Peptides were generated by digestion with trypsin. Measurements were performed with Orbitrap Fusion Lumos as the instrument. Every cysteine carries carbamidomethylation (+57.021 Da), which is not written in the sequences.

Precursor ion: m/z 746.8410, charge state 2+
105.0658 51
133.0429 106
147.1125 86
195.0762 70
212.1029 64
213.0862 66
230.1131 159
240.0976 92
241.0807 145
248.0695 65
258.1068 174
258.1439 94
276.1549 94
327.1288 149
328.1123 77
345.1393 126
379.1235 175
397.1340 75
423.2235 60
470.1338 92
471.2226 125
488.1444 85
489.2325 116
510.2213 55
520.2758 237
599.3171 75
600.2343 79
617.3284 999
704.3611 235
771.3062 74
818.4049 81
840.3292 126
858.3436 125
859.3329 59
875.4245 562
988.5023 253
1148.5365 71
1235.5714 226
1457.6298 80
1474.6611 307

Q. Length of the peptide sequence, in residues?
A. Its length is 13 residues.

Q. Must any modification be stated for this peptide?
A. No modification to report.

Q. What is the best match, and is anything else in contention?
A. QESCLGNSPPFEK (99%)

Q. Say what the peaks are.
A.
ion	m/z
immonium C(cam)	133.0429
y1	147.1125
a2	230.1131
b2-H2O	240.0976
b2-NH3	241.0807
int SC	248.0695
b2	258.1068
y2-H2O	258.1439
y2	276.1549
b3-H2O	327.1288
b3-NH3	328.1123
b3	345.1393
y3	423.2235
int PPFE	471.2226
b4-NH3	488.1444
y4	520.2758
y5-H2O	599.3171
y5	617.3284
y6	704.3611
b7-H2O	771.3062
y7	818.4049
b8-H2O	858.3436
y8	875.4245
y9	988.5023
y10	1148.5365
y11	1235.5714

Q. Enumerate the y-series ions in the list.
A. y1, y2, y3, y4, y5, y6, y7, y8, y9, y10 and y11.

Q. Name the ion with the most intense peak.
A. The peak at m/z 617.3284 is y5: the last 5 residues (PPFEK), charge 1+.

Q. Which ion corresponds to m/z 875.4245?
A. The signal at m/z 875.4245 corresponds to y8, namely the last 8 residues (GNSPPFEK), charge 1+.